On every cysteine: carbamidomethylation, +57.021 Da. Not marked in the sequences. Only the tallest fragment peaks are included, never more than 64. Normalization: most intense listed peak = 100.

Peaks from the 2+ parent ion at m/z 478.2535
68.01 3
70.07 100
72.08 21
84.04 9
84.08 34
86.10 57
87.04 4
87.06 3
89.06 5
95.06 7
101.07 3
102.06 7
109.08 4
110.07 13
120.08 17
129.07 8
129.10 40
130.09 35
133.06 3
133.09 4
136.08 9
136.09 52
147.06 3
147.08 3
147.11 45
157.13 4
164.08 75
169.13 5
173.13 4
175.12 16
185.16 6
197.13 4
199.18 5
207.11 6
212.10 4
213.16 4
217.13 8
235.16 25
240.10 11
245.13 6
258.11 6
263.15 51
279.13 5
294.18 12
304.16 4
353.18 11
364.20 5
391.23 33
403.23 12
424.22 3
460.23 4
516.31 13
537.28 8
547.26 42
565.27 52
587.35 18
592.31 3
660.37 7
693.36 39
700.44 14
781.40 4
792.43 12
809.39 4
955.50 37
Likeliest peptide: [+26.0157]-HVTNSPFK (0.85)
Mods: an acetaldehyde adduct on the N-terminus | Calculated mass: 954.4923 Da | Error: +0.1 ppm | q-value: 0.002 | Order not shown by the fragments: N4-S5
Fragment annotation:
P immonium: 70.07
b1: 164.08
b5: 565.27
a1: 136.09
b2: 263.15
y1: 147.11
b5-H2O: 547.26
y1-H2O: 129.10
y6: 693.36
precursor: 955.50
y1-NH3: 130.09
K-NH3 immonium: 84.08
y3: 391.23
a2: 235.16
V immonium: 72.08
F immonium: 120.08
H immonium: 110.07
y2: 294.18
y7: 792.43
PF-CO internal: 217.13
a5: 537.28
PF internal: 245.13
b3: 364.20
b7: 809.39
b4-H2O: 460.23
a7: 781.40
y5: 592.31
N immonium: 87.06

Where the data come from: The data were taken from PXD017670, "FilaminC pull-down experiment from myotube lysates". The study's record names Homo sapiens and Mus musculus. The peptides come from proteins digested with trypsin. Spectrometer: Q Exactive. These are deconvoluted peaks, so an ion of higher charge, the precursor included, can appear at its 1+ m/z.